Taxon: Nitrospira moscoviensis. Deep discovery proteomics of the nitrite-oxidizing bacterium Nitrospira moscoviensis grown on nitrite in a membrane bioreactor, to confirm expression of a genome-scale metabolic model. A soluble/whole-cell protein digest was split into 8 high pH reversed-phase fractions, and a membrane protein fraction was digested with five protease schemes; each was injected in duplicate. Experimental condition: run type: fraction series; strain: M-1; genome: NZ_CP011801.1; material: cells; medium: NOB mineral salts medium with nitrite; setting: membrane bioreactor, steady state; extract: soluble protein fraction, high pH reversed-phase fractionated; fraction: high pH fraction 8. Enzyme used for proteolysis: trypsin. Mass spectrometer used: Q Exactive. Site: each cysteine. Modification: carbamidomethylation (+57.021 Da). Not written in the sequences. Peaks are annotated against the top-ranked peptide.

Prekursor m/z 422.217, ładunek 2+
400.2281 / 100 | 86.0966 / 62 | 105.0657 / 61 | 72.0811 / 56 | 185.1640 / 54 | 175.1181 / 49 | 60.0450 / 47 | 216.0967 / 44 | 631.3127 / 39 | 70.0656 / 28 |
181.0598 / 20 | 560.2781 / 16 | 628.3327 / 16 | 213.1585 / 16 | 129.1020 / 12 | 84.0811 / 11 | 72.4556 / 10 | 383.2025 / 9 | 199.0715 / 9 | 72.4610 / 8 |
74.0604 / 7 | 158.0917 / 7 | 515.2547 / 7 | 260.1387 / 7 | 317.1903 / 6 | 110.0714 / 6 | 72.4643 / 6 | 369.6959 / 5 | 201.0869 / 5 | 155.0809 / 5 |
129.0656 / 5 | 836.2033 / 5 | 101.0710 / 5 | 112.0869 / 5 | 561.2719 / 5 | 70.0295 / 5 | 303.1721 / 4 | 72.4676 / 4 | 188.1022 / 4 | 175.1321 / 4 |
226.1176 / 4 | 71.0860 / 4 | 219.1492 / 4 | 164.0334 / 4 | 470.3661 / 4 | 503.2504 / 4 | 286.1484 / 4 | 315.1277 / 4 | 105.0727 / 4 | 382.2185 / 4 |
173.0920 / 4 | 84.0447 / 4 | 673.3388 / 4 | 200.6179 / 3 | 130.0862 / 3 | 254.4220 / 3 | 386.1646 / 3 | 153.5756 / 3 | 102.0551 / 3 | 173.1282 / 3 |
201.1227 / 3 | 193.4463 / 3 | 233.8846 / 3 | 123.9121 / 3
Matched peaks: {"y1": 175.1181, "y2": 303.1721, "y3": 400.2281, "y4": 515.2547, "y5": 628.3327, "b2": 216.0967, "y1-NH3": 158.0917, "y2-NH3": 286.1484, "y3-H2O": 382.2185, "y3-NH3": 383.2025, "y6-H2O^2+": 369.6959, "b2-NH3": 199.0715, "a1": 60.0450, "a2": 188.1022, "int. PQ": 226.1176, "imm. P": 70.0656, "imm. Q-NH3": 84.0447, "imm. L/I": 86.0966, "imm. Q": 101.0710, "imm. R-NH3": 112.0869}
Top candidate: SQLDPQR, probability 99%
Bonds covered: 5 of 6
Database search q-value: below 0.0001
Protein: Putative Transposon Tn7 transposition protein TnsB (NITMOv2_0119, A0A0K2GJK8)
Neutral mass: 842.419 Da